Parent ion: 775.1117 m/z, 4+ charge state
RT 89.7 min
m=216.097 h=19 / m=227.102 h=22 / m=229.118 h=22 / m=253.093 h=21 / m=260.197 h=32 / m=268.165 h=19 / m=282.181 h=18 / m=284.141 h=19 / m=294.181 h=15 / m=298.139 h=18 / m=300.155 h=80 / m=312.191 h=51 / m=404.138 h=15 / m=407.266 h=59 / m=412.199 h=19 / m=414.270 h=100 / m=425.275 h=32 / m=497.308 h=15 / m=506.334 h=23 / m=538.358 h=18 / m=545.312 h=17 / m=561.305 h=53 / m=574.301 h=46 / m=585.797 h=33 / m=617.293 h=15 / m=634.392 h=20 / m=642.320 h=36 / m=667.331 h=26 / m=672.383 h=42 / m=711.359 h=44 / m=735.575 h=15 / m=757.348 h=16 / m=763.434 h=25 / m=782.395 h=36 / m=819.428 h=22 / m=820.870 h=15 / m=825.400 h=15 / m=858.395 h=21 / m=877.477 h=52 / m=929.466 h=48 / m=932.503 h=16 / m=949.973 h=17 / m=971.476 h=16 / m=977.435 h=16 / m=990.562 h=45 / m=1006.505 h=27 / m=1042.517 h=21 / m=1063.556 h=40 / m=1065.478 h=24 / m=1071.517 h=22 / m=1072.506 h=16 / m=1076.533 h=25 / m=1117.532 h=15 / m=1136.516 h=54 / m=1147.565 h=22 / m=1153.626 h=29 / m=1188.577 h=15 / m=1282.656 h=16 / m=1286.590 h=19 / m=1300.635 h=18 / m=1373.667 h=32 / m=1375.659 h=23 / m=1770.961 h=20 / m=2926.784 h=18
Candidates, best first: {"APWGC(cam)VGHGSLYHSQSPEAFFAHC(cam)PGIK": "90%"}
Source protein: 2-oxoisovalerate dehydrogenase subunit beta, mitochondrial (bckdhb, A0A8C4E114) | Organism: Dicentrarchus labrax | Order taken from the database: P2-G4, C5-S16, P17-E18, P25-G26, I27-K28
What each peak is:
m=216.097 h=19 ? / m=227.102 h=22 ? / m=229.118 h=22 ? / m=253.093 h=21 ? / m=260.197 h=32 y2 / m=268.165 h=19 PGI internal / m=282.181 h=18 ? / m=284.141 h=19 ? / m=294.181 h=15 ? / m=298.139 h=18 PEA internal / m=300.155 h=80 ? / m=312.191 h=51 ? / m=404.138 h=15 WGC(cam) internal / m=407.266 h=59 ? / m=412.199 h=19 b4 / m=414.270 h=100 y4 / m=425.275 h=32 ? / m=497.308 h=15 ? / m=506.334 h=23 ? / m=538.358 h=18 ? / m=545.312 h=17 ? / m=561.305 h=53 ? / m=574.301 h=46 y5 / m=585.797 h=33 ? / m=617.293 h=15 ? / m=634.392 h=20 ? / m=642.320 h=36 ? / m=667.331 h=26 ? / m=672.383 h=42 ? / m=711.359 h=44 y6 / m=735.575 h=15 ? / m=757.348 h=16 y27 4+ / m=763.434 h=25 ? / m=782.395 h=36 y7 / m=819.428 h=22 ? / m=820.870 h=15 ? / m=825.400 h=15 ? / m=858.395 h=21 ? / m=877.477 h=52 ? / m=929.466 h=48 y8 / m=932.503 h=16 ? / m=949.973 h=17 ? / m=971.476 h=16 ? / m=977.435 h=16 ? / m=990.562 h=45 ? / m=1006.505 h=27 ? / m=1042.517 h=21 ? / m=1063.556 h=40 ? / m=1065.478 h=24 ? / m=1071.517 h=22 ? / m=1072.506 h=16 ? / m=1076.533 h=25 y9 / m=1117.532 h=15 ? / m=1136.516 h=54 ? / m=1147.565 h=22 y10 / m=1153.626 h=29 ? / m=1188.577 h=15 ? / m=1282.656 h=16 ? / m=1286.590 h=19 ? / m=1300.635 h=18 ? / m=1373.667 h=32 y12 / m=1375.659 h=23 ? / m=1770.961 h=20 ? / m=2926.784 h=18 ?

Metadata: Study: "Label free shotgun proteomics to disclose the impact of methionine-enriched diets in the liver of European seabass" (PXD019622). The sample originates from Dicentrarchus labrax. The sample: material: liver; time: 85 days of feeding. The protease here was trypsin. Tandem mass spectra were obtained on Q Exactive.